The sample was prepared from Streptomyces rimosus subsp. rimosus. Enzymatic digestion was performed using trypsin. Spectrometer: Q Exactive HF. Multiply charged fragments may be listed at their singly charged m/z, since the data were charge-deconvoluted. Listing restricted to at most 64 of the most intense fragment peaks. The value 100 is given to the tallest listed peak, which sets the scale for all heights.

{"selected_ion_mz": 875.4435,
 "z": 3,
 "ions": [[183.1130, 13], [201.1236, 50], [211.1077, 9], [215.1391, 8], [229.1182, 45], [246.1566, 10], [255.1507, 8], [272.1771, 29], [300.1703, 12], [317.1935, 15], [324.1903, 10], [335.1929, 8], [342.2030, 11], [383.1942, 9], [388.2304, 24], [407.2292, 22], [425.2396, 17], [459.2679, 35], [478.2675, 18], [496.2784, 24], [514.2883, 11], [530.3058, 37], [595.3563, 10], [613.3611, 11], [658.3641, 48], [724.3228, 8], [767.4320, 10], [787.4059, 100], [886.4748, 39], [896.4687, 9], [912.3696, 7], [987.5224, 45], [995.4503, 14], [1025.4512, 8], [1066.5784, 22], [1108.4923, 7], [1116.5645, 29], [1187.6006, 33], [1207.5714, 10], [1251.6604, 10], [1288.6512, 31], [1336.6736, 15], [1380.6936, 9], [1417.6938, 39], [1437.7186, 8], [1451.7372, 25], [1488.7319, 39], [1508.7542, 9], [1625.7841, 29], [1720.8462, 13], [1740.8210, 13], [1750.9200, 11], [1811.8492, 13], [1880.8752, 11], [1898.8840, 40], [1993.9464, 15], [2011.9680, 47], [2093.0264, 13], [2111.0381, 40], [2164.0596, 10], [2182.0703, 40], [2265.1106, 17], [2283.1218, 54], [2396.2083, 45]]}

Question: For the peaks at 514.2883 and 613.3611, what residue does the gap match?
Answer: They sit 99.0728 apart, and that matches valine (V) (residue mass 99.0684).

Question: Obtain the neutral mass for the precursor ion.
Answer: Neutral mass: 2623.309 Da; formula: (m/z − 1.00728) × 3.

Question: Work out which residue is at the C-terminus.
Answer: R, arginine.

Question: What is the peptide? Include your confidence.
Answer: EVLTAVLSADHAETAETVEQAAAAAR
Match confidence: very strong, 99%

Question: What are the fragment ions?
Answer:
  787.4059 y8
  2283.1218 y23
  201.1236 a2
  658.3641 y7
  2011.9680 y20
  987.5224 y10
  2396.2083 y24
  229.1182 b2
  2111.0381 y21
  1898.8840 y19
  2182.0703 y22
  886.4748 y9
  1488.7319 y15
  1417.6938 y14
  530.3058 y6
  459.2679 y5
  1187.6006 y12
  1288.6512 y13
  1625.7841 y16
  1116.5645 y11
  388.2304 y4
  496.2784 b5-H2O
  2265.1106 y23-H2O
  425.2396 b4-H2O
  317.1935 y3
  1336.6736 b13
  1993.9464 y20-H2O
  1740.8210 y17
  1811.8492 y18
  2093.0264 y21-H2O
  1720.8462 b17-H2O
  300.1703 y3-NH3
  1880.8752 y19-H2O
  514.2883 b5
  342.2030 b3
  613.3611 b6
  324.1903 b3-H2O
  246.1566 y2
  2164.0596 y22-H2O
  1508.7542 b15
  211.1077 b2-H2O
  1437.7186 b14
  215.1391 int LT

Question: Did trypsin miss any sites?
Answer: None were missed.

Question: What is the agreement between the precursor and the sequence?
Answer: Referenced to the computed m/z of 875.4436, the error is -0.1 ppm.

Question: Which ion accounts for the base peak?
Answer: The peak at m/z 787.4059 belongs to y8, i.e. the last 8 residues (EQAAAAAR), charge 1+.